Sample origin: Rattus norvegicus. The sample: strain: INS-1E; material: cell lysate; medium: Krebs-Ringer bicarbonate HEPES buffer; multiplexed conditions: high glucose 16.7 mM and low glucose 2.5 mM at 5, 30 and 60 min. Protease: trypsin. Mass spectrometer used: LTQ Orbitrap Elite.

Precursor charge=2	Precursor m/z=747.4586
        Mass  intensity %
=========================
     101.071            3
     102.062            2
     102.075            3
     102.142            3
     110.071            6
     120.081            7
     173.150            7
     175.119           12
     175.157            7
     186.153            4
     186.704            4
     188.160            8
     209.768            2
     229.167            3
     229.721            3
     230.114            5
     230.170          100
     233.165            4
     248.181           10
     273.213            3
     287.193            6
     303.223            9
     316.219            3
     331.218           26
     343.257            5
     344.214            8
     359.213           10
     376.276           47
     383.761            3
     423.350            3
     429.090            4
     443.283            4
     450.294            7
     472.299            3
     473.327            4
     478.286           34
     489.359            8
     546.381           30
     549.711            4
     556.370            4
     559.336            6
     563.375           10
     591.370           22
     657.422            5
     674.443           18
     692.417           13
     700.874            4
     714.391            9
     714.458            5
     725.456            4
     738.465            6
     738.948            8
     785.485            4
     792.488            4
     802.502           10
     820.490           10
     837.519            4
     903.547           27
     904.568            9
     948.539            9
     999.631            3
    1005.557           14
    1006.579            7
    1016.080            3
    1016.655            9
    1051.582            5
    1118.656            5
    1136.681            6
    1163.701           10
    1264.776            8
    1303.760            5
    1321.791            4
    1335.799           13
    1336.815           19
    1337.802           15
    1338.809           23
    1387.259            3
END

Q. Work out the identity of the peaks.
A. 101.07 -> Q immonium | 120.08 -> F immonium | 230.11 -> int. TQ | 230.17 -> intact tag | 303.22 -> a1 | 331.22 -> b1 | 376.28 -> y1 | 450.29 -> a2 | 478.29 -> b2 | 489.36 -> y2 | 546.38 -> y3 | 563.38 -> a3 | 591.37 -> b3 | 674.44 -> y4 | 692.42 -> b4 | 738.95 -> p-17^2 | 802.50 -> y5 | 903.55 -> y6 | 948.54 -> b6 | 1005.56 -> b7 | 1163.70 -> y8

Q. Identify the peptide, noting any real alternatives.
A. {"(+229.16)-TFITQQGIK(+229.16)": 0.99}

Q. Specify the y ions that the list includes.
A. y1, y2, y3, y4, y5, y6 and y8.

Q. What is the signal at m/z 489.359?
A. m/z 489.359 represents y2, namely the last 2 residues (IK), charge 1+.

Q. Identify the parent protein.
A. AP-2 complex subunit mu (Ap2m1, P84092), residues 131 to 139.

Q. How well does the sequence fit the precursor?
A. The mass error is +0.5 ppm, as the calculated m/z is 747.4582.